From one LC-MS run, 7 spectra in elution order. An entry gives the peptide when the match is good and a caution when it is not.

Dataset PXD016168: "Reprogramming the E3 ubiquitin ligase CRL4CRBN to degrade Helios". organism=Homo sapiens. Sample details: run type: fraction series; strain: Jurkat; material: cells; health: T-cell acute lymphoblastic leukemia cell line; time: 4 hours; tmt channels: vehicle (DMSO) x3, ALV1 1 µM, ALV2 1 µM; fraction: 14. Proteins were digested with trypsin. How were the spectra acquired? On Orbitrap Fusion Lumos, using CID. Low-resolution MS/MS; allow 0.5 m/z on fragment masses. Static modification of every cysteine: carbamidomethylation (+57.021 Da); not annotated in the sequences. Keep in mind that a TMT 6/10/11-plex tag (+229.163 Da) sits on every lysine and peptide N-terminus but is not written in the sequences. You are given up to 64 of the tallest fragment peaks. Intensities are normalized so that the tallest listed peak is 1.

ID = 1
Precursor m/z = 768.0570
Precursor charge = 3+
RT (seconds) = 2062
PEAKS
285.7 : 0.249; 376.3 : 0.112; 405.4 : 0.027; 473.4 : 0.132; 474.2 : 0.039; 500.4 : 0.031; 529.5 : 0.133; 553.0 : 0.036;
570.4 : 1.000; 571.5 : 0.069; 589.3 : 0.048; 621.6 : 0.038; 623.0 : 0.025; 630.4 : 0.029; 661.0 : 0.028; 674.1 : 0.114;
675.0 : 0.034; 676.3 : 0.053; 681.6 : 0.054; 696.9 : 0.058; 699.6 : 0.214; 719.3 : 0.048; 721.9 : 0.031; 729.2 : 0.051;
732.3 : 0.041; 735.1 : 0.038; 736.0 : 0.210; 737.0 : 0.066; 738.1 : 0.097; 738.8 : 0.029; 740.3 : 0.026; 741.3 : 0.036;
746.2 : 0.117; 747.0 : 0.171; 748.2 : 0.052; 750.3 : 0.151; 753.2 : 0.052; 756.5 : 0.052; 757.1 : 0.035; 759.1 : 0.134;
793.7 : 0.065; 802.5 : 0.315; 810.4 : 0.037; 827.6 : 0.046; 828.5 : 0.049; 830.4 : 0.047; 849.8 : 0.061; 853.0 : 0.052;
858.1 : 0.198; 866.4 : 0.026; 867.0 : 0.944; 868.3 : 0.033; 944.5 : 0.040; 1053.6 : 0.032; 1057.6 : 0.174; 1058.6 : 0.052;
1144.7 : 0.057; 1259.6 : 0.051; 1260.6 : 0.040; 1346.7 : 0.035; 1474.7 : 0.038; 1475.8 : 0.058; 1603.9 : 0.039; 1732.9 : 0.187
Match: AAQSNENLSDSQQ[+0.9840]EPPK (moderate); else AAQSNENLSDSQ[+0.9840]QEPPK (very weak)
Positional isomers that this scan does not fully resolve.
Ion assignments (top candidate):
- y1+ +K, 376.3
- y2+ +P, 473.4
- y3+ +P, 570.4
- y3++, 285.7
- y4+ +E, 699.6
- y5+ +Q[+0.9840], 828.5
- b3+ +AAQ, 500.4
- b6+ +SNE, 830.4
- b7+ +N, 944.5
- b8+ +L, 1057.6
- b8++, 529.5
- b9+ +S, 1144.7
- b10+ +D, 1259.6
- b10++, 630.4
- b11+ +S, 1346.7
- b11++, 674.1
- b12+ +Q, 1474.7
- b12++, 738.1
- b13+ +Q[+0.9840], 1603.9
- b13++, 802.5
- b14+ +E, 1732.9
- b14++, 867.0
- b14-H2O++, 858.1
- y2+ isotope, 474.2
- y3+ isotope, 571.5
- b8+ isotope, 1058.6
- b10+ isotope, 1260.6

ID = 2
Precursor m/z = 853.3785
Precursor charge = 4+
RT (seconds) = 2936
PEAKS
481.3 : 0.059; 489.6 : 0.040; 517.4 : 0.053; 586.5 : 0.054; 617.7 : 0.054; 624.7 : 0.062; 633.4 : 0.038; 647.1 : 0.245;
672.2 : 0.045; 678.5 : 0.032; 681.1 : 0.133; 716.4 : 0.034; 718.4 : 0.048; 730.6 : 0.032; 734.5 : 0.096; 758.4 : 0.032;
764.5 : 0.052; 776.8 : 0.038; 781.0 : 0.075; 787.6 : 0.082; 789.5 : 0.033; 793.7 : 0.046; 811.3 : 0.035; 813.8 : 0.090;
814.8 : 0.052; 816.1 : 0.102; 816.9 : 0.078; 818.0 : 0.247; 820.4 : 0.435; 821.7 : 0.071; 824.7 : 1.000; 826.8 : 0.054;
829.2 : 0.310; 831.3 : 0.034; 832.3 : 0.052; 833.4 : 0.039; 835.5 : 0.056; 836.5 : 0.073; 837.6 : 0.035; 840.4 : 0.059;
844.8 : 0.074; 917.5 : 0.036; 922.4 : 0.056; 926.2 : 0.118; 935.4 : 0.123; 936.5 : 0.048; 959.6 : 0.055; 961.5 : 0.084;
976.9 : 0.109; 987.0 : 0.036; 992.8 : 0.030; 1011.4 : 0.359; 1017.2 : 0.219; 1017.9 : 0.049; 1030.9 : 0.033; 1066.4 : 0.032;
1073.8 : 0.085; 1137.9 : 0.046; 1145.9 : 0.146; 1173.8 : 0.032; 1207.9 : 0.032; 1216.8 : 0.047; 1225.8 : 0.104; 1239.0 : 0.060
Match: SSLSNNECGSLDKTS[+79.9663]PEMSNSNNDER (strong)
Modified residues: phosphorylation on S15
Ion assignments:
- y6+, 734.5
- y8+ +SN, 935.4
- y9+ +M, 1066.4
- y13++, 781.0
- y15++ +DK, 1017.2
- y16++ +L, 1073.8
- y18++ +GS, 1145.9
- y19++ +C, 1225.8
- b3+ +SSL, 517.4
- b5+ +SN, 718.4
- b6+ +N, 832.3
- b7+ +E, 961.5
- b13++, 926.2
- b14++ +T, 976.9
- b15-H3PO4++, 1011.4
- y5+ or y11++, 647.1
- precursor-H3PO4++++, 829.2
- y8+ isotope, 936.5

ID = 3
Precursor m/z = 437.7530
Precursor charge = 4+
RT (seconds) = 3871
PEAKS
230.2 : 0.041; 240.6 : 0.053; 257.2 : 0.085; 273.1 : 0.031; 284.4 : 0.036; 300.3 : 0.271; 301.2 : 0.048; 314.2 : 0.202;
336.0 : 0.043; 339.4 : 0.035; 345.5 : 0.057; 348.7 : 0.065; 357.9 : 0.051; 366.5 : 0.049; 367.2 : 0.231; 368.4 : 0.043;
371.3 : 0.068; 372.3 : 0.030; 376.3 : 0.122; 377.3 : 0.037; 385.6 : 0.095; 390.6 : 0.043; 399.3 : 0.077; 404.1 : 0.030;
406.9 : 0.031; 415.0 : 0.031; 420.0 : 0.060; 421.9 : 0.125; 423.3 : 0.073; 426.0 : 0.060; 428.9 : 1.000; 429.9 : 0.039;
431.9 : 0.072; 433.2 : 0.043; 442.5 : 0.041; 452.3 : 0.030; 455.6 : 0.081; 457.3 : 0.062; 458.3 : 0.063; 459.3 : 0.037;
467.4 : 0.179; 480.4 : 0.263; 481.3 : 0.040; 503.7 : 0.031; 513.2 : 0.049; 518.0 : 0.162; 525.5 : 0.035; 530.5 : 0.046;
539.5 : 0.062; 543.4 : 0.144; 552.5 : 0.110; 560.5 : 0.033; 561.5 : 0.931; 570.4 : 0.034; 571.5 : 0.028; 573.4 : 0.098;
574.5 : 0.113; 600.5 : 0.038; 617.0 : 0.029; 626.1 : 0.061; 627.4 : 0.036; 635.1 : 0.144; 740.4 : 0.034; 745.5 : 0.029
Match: HLFSTYVASHK (very strong)
Modified residues: only the fixed ones
Ion assignments:
- y1+ +K, 376.3
- y2++ +H, 257.2
- y3+ +S, 600.5
- y5++ +VA, 385.6
- y6++ +Y, 467.4
- y7++ +T, 518.0
- y8++ +S, 561.5
- y9++ +F, 635.1
- b1+ +H, 367.2
- b2+ +L, 480.4
- b3+ +F, 627.4
- b3++, 314.2
- y8-H2O++, 552.5
- b1+ isotope, 368.4
- y1+ isotope, 377.3
- b2+ isotope, 481.3

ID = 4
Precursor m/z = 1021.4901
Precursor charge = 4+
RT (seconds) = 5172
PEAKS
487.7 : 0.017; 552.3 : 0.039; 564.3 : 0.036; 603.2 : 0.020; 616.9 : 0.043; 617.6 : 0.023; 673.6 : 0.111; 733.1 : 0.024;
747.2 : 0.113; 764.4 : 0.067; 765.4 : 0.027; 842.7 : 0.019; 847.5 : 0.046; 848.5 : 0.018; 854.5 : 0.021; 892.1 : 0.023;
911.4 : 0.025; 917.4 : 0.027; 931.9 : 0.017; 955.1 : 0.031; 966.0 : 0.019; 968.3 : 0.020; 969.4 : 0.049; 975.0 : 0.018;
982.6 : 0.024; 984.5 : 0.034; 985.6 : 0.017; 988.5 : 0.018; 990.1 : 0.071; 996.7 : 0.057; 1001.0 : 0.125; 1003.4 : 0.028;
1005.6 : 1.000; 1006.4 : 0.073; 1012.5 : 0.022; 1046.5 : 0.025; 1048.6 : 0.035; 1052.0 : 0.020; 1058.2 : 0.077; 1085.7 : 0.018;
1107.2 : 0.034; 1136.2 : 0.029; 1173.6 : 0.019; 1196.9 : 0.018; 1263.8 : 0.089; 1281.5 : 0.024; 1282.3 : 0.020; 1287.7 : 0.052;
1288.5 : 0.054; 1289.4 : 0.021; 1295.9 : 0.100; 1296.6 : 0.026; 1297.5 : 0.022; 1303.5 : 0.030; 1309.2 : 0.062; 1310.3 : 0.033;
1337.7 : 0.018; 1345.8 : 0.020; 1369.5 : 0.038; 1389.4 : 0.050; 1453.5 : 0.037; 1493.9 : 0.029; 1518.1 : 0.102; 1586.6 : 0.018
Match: EKEEEELFPESERPEMLSEQEHM[+15.9949]SISGSSAR at M+1 (strong)
Modified residues: oxidation on M23
Ion assignments:
- y6+, 564.3
- y8+ +SI, 764.4
- y9+ +M[+15.9949], 911.4
- y10+ +H, 1048.6
- y18++, 996.7
- y23++, 1295.9
- y24++ +F, 1369.5
- b6++, 616.9
- b7+ +L, 1345.8
- b7++, 673.6
- b8++ +F, 747.2
- b19++, 1389.4
- b20++ +Q, 1453.5
- b21++ +E, 1518.1
- y12-H2O+, 1287.7
- y8+ isotope, 765.4

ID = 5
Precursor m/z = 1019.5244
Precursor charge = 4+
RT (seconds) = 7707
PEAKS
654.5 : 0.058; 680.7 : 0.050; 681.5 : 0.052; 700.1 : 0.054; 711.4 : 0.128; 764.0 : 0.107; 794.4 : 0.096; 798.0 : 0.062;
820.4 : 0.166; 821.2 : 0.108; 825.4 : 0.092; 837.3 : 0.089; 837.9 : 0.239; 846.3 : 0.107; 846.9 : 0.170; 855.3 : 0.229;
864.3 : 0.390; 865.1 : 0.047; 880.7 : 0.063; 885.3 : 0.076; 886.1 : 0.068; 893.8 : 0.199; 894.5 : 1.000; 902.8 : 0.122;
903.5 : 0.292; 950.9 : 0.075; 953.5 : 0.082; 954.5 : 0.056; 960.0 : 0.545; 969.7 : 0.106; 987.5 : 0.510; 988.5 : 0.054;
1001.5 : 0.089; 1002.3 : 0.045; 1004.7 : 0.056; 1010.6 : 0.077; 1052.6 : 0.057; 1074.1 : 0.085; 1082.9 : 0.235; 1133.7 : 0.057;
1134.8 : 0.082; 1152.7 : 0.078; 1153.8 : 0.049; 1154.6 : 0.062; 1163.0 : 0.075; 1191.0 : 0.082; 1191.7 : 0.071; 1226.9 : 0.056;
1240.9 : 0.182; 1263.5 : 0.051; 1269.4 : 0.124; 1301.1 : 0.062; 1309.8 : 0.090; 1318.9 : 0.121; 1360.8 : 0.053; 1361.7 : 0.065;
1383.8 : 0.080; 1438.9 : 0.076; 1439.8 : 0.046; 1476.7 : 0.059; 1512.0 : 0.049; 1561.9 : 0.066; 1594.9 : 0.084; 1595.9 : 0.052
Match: GPVQEDKGEQLSPGGLLCGVGVEGEAVQNGPASHSR at M+1 (very strong)
Modified residues: only the fixed ones
Ion assignments:
- y6+, 654.5
- y7+ +G, 711.4
- y8+ +N, 825.4
- y9+ +Q, 953.5
- y10+ +V, 1052.6
- y14+, 1438.9
- y16+ +GV, 1594.9
- y16++, 798.0
- b6+, 855.3
- b9++ +KGE, 700.1
- b10++ +Q, 764.0
- b11++ +L, 820.4
- b12++ +S, 864.3
- b15++ +PGG, 969.7
- b17++ +LL, 1082.9
- b19++ +CG, 1191.0
- b20++ +V, 1240.9
- b21++ +G, 1269.4
- b22++ +V, 1318.9
- b26++, 1512.0
- y13+ or b22-H2O++, 1309.8
- y9+ isotope, 954.5
- y14+ isotope, 1439.8
- y16+ isotope, 1595.9

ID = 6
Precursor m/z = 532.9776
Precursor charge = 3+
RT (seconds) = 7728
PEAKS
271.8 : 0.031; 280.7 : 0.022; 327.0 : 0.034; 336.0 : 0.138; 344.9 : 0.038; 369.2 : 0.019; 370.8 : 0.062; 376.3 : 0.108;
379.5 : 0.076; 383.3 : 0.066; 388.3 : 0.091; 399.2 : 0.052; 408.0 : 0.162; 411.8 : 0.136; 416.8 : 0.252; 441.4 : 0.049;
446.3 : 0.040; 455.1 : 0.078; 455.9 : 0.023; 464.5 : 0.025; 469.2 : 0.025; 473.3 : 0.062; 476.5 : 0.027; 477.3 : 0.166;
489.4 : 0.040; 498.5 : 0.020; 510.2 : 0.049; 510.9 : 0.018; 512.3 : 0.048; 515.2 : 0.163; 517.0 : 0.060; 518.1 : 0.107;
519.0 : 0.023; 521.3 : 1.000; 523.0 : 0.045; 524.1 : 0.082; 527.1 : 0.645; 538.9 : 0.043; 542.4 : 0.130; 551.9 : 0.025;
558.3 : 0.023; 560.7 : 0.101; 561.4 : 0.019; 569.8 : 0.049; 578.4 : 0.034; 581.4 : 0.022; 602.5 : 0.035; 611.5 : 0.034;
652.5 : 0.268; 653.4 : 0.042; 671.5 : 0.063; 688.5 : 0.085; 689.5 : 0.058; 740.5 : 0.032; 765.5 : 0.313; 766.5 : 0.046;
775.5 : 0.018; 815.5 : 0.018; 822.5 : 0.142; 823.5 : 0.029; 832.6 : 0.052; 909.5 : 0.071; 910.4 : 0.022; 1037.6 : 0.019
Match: FGFAIGSQT[-18.0106]TK (weak); else FGFAIGSQTT[-18.0106]K (very weak)
Positional isomers that this scan does not fully resolve.
Ion assignments (top candidate):
- y1+ +K, 376.3
- y2+ +T, 477.3
- y4+ +QT[-18.0106], 688.5
- y5+ +S, 775.5
- y5++, 388.3
- y6+ +G, 832.6
- y6++, 416.8
- y7++ +I, 473.3
- b3+ +FGF, 581.4
- b4+ +A, 652.5
- b5+ +I, 765.5
- b5++, 383.3
- b6+ +G, 822.5
- b6++, 411.8
- b7+ +S, 909.5
- b8+ +Q, 1037.6
- b9++ +T[-18.0106], 560.7
- y3-H2O+, 542.4
- y4-NH3+, 671.5
- y6-H2O++, 408.0
- precursor-H2O+++, 527.1
- b4+ isotope, 653.4
- b5+ isotope, 766.5
- b6+ isotope, 823.5
- b7+ isotope, 910.4

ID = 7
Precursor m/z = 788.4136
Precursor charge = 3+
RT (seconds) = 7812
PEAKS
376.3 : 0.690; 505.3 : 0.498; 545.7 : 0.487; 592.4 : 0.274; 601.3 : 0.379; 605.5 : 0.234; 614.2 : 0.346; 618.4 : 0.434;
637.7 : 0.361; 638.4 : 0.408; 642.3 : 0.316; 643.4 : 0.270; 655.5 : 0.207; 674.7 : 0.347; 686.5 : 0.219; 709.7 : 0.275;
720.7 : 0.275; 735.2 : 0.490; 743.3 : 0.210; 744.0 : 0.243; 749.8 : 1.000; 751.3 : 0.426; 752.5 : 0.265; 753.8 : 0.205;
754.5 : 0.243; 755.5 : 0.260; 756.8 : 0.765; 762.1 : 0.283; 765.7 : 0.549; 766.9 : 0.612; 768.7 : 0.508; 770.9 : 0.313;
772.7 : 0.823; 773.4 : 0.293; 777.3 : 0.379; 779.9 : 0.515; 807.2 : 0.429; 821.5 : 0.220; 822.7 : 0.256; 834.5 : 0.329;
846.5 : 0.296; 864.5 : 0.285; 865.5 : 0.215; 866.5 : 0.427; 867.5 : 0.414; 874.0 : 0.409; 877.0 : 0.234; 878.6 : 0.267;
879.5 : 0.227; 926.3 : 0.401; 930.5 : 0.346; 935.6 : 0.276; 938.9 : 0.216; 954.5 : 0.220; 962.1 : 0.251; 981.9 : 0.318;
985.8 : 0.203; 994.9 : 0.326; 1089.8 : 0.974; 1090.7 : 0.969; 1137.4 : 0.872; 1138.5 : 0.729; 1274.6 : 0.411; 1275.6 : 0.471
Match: YQDDN[+0.9840]SLAHPNLFIEK (strong)
Modified residues: deamidation on N5
Ion assignments:
- y1+ +K, 376.3
- y2+ +E, 505.3
- y3+ +I, 618.4
- y4+ +F, 765.7
- y5+ +L, 878.6
- y7+ +PN, 1089.8
- y8++ +H, 614.2
- y11++ +SLA, 749.8
- y12++ +N[+0.9840], 807.2
- b4+, 751.3
- b5+ +N[+0.9840], 866.5
- b8+ +SLA, 1137.4
- b9+ +H, 1274.6
- b9++, 637.7
- b10++ +P, 686.5
- b11++ +N, 743.3
- b15++, 994.9
- y13++ or b13-H2O++, 864.5
- b15-H2O++ or y15++, 985.8
- b8+ isotope, 1138.5